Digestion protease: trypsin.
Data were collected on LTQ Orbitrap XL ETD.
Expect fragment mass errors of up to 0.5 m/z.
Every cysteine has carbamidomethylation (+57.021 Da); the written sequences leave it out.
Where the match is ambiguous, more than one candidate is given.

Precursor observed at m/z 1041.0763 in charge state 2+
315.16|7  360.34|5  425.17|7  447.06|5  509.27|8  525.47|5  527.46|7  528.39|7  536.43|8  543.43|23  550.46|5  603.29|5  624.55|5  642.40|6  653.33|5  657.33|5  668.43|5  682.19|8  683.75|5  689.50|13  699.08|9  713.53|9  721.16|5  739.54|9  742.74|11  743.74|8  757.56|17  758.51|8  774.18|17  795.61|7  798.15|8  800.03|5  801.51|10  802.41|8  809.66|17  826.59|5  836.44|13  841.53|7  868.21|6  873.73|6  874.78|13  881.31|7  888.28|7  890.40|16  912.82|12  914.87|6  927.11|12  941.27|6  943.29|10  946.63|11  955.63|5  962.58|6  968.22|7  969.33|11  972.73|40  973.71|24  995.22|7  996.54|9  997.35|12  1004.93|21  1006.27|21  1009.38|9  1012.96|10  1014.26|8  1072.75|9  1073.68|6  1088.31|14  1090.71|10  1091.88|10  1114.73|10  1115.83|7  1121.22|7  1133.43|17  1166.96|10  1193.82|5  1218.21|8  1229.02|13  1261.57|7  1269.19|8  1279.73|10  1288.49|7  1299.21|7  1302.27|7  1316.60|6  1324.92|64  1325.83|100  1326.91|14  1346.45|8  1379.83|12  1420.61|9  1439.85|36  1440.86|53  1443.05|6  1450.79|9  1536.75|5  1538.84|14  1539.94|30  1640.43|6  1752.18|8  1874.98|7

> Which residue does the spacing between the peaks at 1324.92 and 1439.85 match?
The gap is 114.93, which matches aspartate (D), residue mass 115.03.

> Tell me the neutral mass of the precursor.
2080.138 Da; that is (m/z − 1.00728) times 2.

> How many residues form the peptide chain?
The peptide is 21 residues long.

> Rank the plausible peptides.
{"LDTGGVVDPLAAGILDNVITK": 0.99}

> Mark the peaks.
b6-H2O	525.47
b6	543.43
b7-H2O	624.55
b7	642.40
y6	689.50
b8-H2O	739.54
b8	757.56
b8 isotope	758.51
a9	826.59
b9-H2O	836.44
y19^2+	927.11
y9-NH3	955.63
y9	972.73
y9 isotope	973.71
y11	1114.73
y11 isotope	1115.83
b14	1279.73
y13	1324.92
y14	1439.85
y18	1752.18

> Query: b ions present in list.
b6, b7, b8 and b14.

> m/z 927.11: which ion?
The identity of the m/z 927.11 peak is y19^2+: the last 19 residues (TGGVVDPLAAGILDNVITK), charge 2+.

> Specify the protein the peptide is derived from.
Chaperonin alpha subunit (TCDM_04101, V5B209), residues 465 to 485.

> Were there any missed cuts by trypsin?
The peptide contains none.